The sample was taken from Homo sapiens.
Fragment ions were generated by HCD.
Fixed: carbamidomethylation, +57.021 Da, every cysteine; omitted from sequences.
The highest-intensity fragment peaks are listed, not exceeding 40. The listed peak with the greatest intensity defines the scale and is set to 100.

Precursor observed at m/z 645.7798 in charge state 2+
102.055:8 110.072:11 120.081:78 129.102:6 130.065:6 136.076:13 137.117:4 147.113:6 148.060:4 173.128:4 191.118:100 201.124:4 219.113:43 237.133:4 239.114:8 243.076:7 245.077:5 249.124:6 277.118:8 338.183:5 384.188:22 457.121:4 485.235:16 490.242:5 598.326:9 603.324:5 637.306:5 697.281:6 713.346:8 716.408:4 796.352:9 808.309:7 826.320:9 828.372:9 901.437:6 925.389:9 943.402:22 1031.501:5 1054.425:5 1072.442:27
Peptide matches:
  AFEDDDITHVE (very high, 99%)
Modifications: none; Error: +3.0 ppm; Cleavages seen: 7 of 10; Organism: Homo sapiens; Stretches of unproven order: A1-F2, D6-I7, H9-V10
Peak annotations:
| m/z | ion |
|---|---|
| 148.060 | y1 |
| 384.188 | y3 |
| 485.235 | y4 |
| 713.346 | y6 |
| 828.372 | y7 |
| 943.402 | y8 |
| 1072.442 | y9 |
| 219.113 | b2 |
| 925.389 | y8-H2O |
| 1054.425 | y9-H2O |
| 191.118 | a2 |
| 237.133 | int(HV) |
| 239.114 | int(TH) |
| 245.077 | int(ED) |
| 249.124 | int(FE-CO) |
| 277.118 | int(FE) |
| 338.183 | int(THV) |
| 102.055 | immonium E |
| 110.072 | immonium H |
| 120.081 | immonium F |